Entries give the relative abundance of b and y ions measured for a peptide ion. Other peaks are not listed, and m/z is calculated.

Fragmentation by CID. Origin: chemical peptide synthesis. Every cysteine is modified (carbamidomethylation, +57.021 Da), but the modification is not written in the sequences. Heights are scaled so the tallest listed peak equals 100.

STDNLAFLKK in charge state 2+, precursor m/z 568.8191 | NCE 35
189.09 11 b2
275.21 18 y2
304.11 7 b3
360.24 1 y6++
388.29 20 y3
417.27 26 y7++
418.16 16 b4
474.78 75 y8++
525.30 44 y9++
531.24 29 b5
535.36 53 y4
602.28 8 b6
606.40 100 y5
719.48 31 y6
749.35 9 b7
833.52 52 y7
862.43 15 b8
948.55 70 y8
990.53 7 b9
1049.60 1 y9

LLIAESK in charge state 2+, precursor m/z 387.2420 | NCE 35
147.11 1 y1
227.18 42 b2
234.14 5 y2
274.16 2 y5++
330.70 1 y6++
340.26 5 b3
363.19 1 y3
411.30 1 b4
434.22 14 y4
540.34 2 b5
547.31 100 y5
627.37 1 b6
660.39 4 y6

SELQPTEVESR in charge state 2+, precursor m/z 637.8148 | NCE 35
217.08 10 b2
262.15 2 y2
310.16 1 y5++
330.17 13 b3
360.68 1 y6++
391.19 3 y3
409.21 1 y7++
458.22 23 b4
473.24 5 y8++
490.26 4 y4
529.78 17 y9++
555.28 1 b5
594.30 1 y10++
619.30 10 y5
656.33 1 b6
720.35 2 y6
785.37 2 b7
817.41 100 y7
884.44 2 b8
945.46 11 y8
1013.48 1 b9
1058.55 3 y9
1100.51 1 b10
1187.59 1 y10

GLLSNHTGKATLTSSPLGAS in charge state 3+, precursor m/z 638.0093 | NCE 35
234.11 2 y3
284.20 2 b3
347.19 1 y4
362.19 2 b7++
371.23 1 b4
444.25 13 y5
485.27 1 b5
490.27 6 b10++
531.28 7 y6
540.79 13 b11++
595.32 6 y13++
597.34 98 b12++
618.31 7 y7
622.33 4 b6
645.85 1 y14++
647.86 14 b13++
691.38 14 b14++
714.38 1 y15++
719.36 4 y8
723.38 1 b7
734.89 34 b15++
771.40 2 y16++
780.40 1 b8
814.92 6 y17++
832.44 4 y9
839.96 77 b17++
868.47 100 b18++
871.46 6 y18++
908.49 1 b9
933.49 1 y10
979.53 1 b10
1004.53 1 y11
1080.58 1 b11
1294.71 1 b13
1381.74 1 b14
1468.78 1 b15

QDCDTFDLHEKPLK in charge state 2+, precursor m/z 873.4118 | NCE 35
260.20 1 y2
357.25 45 y3
404.12 4 b3
432.77 2 y7++
485.34 47 y4
490.28 1 y8++
519.15 8 b4
563.82 1 y9++
614.34 81 y10++
614.39 81 y5
620.20 1 b5
631.24 1 b10++
671.85 3 y11++
695.29 1 b11++
743.82 13 b12++
751.45 100 y6
751.87 100 y12++
767.27 5 b6
809.38 25 y13++
882.29 3 b7
979.56 26 y8
995.38 5 b8
1126.63 15 y9
1132.44 10 b9
1227.67 27 y10
1261.48 22 b10
1342.70 6 y11
1389.57 13 b11
1486.63 1 b12
1502.73 3 y12
1599.71 2 b13
1617.76 1 y13

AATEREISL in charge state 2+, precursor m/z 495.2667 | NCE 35
132.10 1 y1
143.08 1 b2
219.13 58 y2
244.13 2 b3
265.14 1 b5++
309.18 1 y5++
329.66 1 b6++
332.22 3 y3
373.17 2 b4
386.20 3 b7++
424.23 35 y7++
429.72 32 b8++
459.75 3 y8++
461.26 2 y4
529.27 3 b5
617.36 6 y5
658.32 7 b6
746.40 5 y6
771.40 100 b7
847.45 14 y7
858.43 25 b8
918.49 1 y8

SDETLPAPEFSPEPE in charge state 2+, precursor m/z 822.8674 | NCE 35
245.11 3 y2
332.11 2 b3
374.16 1 y3
433.16 3 b4
471.21 2 y4
546.24 34 b5
558.24 6 y5
643.29 4 b6
705.31 7 y6
714.33 23 b7
811.38 2 b8
834.35 1 y7
931.40 28 y8
940.43 5 b9
1002.44 3 y9
1087.49 6 b10
1099.49 100 y10
1174.53 4 b11
1212.58 4 y11
1271.58 1 b12
1313.63 1 y12
1400.62 12 b13
1442.67 1 y13
1497.67 1 b14